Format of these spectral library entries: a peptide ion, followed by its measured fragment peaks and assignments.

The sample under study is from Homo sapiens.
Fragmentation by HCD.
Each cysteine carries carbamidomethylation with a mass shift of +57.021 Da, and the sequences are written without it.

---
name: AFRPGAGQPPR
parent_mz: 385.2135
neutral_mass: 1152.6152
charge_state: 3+
x: [112.088, 115.087, 120.081, 129.066, 155.082, 157.109, 158.094, 169.062, 175.120, 175.134, 185.117, 186.088, 191.119, 195.081, 212.141, 219.114, 226.120, 240.142, 255.146, 260.632, 272.173, 282.961, 286.670, 287.149, 300.167, 304.179, 329.177, 337.691, 351.215, 352.201, 366.958, 369.226, 375.216, 381.701, 390.713, 393.207, 411.202, 439.248, 456.270, 459.752, 468.264, 480.259, 497.284, 501.292, 529.288, 533.286, 537.278, 539.306, 541.799, 554.308, 567.302, 572.332, 600.328, 603.341, 629.352, 657.349, 674.376, 682.368, 688.348, 714.375, 757.413, 762.388, 779.424, 785.411]
relInt: [4, 2, 16, 4, 4, 2, 2, 2, 35, 1, 12, 5, 19, 2, 4, 4, 3, 5, 6, 3, 19, 4, 13, 7, 6, 2, 8, 6, 8, 5, 2, 100, 17, 1, 1, 2, 4, 2, 9, 9, 11, 8, 2, 2, 14, 15, 7, 1, 20, 6, 6, 13, 19, 5, 6, 28, 18, 1, 1, 4, 5, 2, 2, 5]
assignment: ["imm(R-NH3)", null, "imm(F)", "GA internal", "PG internal", "y1-H2O", "y1-NH3", null, "y1", null, "y3^2", "GQ internal", "a2", null, null, "b2", "QP internal", null, "y2-NH3", null, "y2", null, null, null, null, "FR internal", "b7^2", null, "y3-H2O", "y3-NH3", null, "y3", "b3", "y8-NH3^2", null, "b8^2", "PGAGQ internal", null, null, "y9-NH3^2", "y9^2", "y4-NH3", "y4", "a5", "b5", "y10-NH3^2", "y5-NH3", null, "y10^2", "y5", null, "a6", "b6", null, "a7", "b7", null, "y7", null, null, "a8", "y8-NH3", "y8", "b8"]
Estimated probability: 99%

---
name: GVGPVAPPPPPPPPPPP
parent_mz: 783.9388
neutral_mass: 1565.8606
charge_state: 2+
x: [116.070, 121.028, 126.054, 133.085, 136.074, 138.054, 141.017, 167.032, 169.132, 177.111, 178.051, 186.075, 195.112, 204.085, 210.024, 213.122, 225.788, 226.153, 254.148, 274.090, 277.068, 292.164, 297.122, 297.156, 305.169, 310.173, 315.133, 331.129, 337.101, 340.690, 348.154, 366.050, 386.719, 389.217, 390.179, 407.227, 410.237, 435.244, 453.279, 459.198, 476.228, 481.275, 483.772, 504.210, 504.280, 530.228, 532.301, 542.081, 545.308, 555.327, 561.203, 590.246, 601.335, 607.247, 680.239, 681.227, 698.384, 706.253, 766.272, 766.487, 772.428, 869.486, 1230.250, 1401.667]
relInt: [12, 12, 25, 39, 6, 8, 6, 6, 17, 6, 17, 19, 18, 22, 7, 53, 11, 8, 6, 41, 24, 14, 12, 6, 53, 75, 14, 6, 7, 21, 8, 16, 25, 15, 25, 54, 7, 62, 21, 6, 7, 13, 44, 50, 56, 15, 18, 50, 7, 6, 12, 12, 18, 100, 32, 8, 15, 5, 7, 5, 13, 7, 6, 15]
assignment: ["y1", null, null, null, null, null, null, null, null, null, null, null, "y2-H2O", null, null, "y2", null, null, "VGP internal", null, null, "y3-H2O", null, null, null, "y3", null, null, null, null, null, null, null, "y4-H2O", null, "y4", "b5", null, "a6", null, null, "b6", null, null, "y5", null, null, null, null, null, null, null, "y6", null, null, null, "y7", null, null, null, "b9", "b10", null, null]
Estimated probability: 90%

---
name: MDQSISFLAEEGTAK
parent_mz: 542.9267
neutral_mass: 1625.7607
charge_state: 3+
x: [120.081, 129.103, 130.087, 136.076, 147.113, 157.133, 159.091, 173.093, 175.119, 185.129, 200.139, 201.087, 201.124, 203.119, 207.114, 216.098, 218.150, 229.118, 233.165, 240.116, 241.081, 244.093, 247.074, 249.160, 251.120, 260.196, 267.149, 295.144, 300.131, 313.113, 319.196, 331.109, 351.149, 358.209, 359.264, 375.135, 376.220, 379.143, 381.137, 399.198, 414.218, 425.263, 431.171, 444.154, 462.165, 487.253, 505.263, 513.174, 525.250, 530.237, 538.349, 616.294, 625.380, 634.305, 658.390, 660.241, 687.327, 705.343, 789.430, 791.447, 809.380, 811.449, 818.426, 936.493]
relInt: [100, 16, 8, 11, 14, 4, 5, 4, 6, 4, 4, 8, 4, 5, 7, 4, 8, 7, 4, 6, 3, 4, 5, 10, 3, 4, 47, 12, 5, 5, 3, 5, 25, 5, 3, 4, 12, 4, 4, 4, 4, 6, 3, 4, 4, 8, 17, 4, 31, 5, 5, 8, 9, 19, 20, 6, 3, 48, 31, 8, 7, 4, 8, 3]
assignment: ["imm(F)", "y1-H2O", "y1-NH3", null, "y1", "LA-CO internal", null, "TA internal", null, "LA internal", "y2-H2O", "AE internal", "y2-NH3", null, null, "QS internal", "y2", null, null, null, null, "DQ internal", "b2", null, null, null, null, null, null, null, "y3", null, null, "y4-H2O", null, "b3", "y4", null, null, null, null, null, null, "b4-H2O", "b4", "y5-H2O", "y5", null, null, null, null, "y6-H2O", null, "y6", null, null, "y7-H2O", "y7", null, null, null, null, "y8", null]
Estimated probability: 99%

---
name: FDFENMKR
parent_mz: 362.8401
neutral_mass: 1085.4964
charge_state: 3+
x: [110.072, 114.091, 119.050, 120.081, 126.128, 129.102, 136.076, 140.464, 146.097, 147.044, 147.113, 149.024, 151.438, 153.220, 175.119, 183.149, 186.091, 189.934, 191.119, 192.945, 202.087, 211.145, 217.098, 219.711, 235.108, 248.998, 249.124, 263.103, 265.118, 277.118, 288.203, 303.215, 327.717, 334.200, 377.978, 387.272, 401.288, 412.712, 413.210, 434.255, 434.316, 455.236, 495.732, 509.185, 512.319, 515.335, 530.333, 548.300, 666.103, 667.390, 677.341]
relInt: [4, 2, 4, 100, 1, 4, 24, 1, 1, 2, 2, 11, 1, 1, 20, 3, 2, 1, 3, 3, 2, 3, 17, 2, 33, 2, 8, 12, 3, 3, 3, 4, 2, 3, 2, 3, 8, 2, 3, 5, 2, 4, 2, 3, 3, 4, 11, 26, 3, 3, 19]
assignment: [null, null, null, "imm(F)", null, null, null, null, null, null, null, null, null, null, "y1", null, null, null, null, null, null, null, null, null, "a2", null, "FE-CO internal", "b2", null, "FE internal", null, "y2", null, null, null, null, null, "y6^2", null, "y3", null, null, null, null, null, null, null, "y4", null, null, "y5"]
Estimated probability: 99%

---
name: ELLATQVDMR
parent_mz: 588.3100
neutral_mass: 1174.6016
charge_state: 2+
x: [129.067, 129.103, 136.076, 141.066, 155.082, 157.109, 157.134, 158.093, 164.083, 170.119, 173.093, 174.070, 175.120, 182.093, 185.129, 192.077, 195.077, 197.130, 212.104, 215.140, 225.125, 227.177, 230.115, 240.099, 243.135, 268.167, 271.123, 283.141, 286.178, 289.135, 293.142, 306.161, 308.159, 310.214, 311.151, 338.209, 339.146, 343.163, 356.220, 404.163, 409.247, 421.189, 492.285, 497.240, 503.232, 510.297, 520.258, 591.327, 610.322, 620.341, 630.308, 631.293, 648.317, 703.396, 705.334, 731.354, 732.343, 749.365, 802.391, 817.425, 820.402, 915.475, 933.487, 989.532]
relInt: [3, 3, 2, 3, 2, 1, 6, 2, 2, 2, 4, 2, 10, 3, 5, 2, 1, 15, 3, 46, 12, 1, 4, 3, 24, 4, 1, 3, 2, 4, 1, 100, 2, 6, 2, 21, 1, 1, 3, 1, 2, 11, 3, 3, 1, 2, 13, 3, 1, 1, 4, 5, 17, 1, 2, 2, 2, 42, 8, 6, 36, 3, 20, 1]
assignment: [null, null, null, null, "AT-H2O internal", "y1-H2O", "LA-CO internal", "y1-NH3", null, null, "AT internal", null, "y1", null, "LA internal", null, null, null, "TQ-H2O internal", "a2", "b2-H2O", "LL internal", "TQ internal", null, "b2", "LAT-H2O internal", null, null, "LAT internal", "y2-NH3", null, "y2", null, null, null, "b3-H2O", null, "QVD internal", "b3", "y3-NH3", "b4-H2O", "y3", null, null, "y4-NH3", "b5-H2O", "y4", null, null, null, "y5-H2O", "y5-NH3", "y5", null, null, "y6-H2O", "y6-NH3", "y6", "y7-H2O", null, "y7", "y8-H2O", "y8", null]
Estimated probability: 99%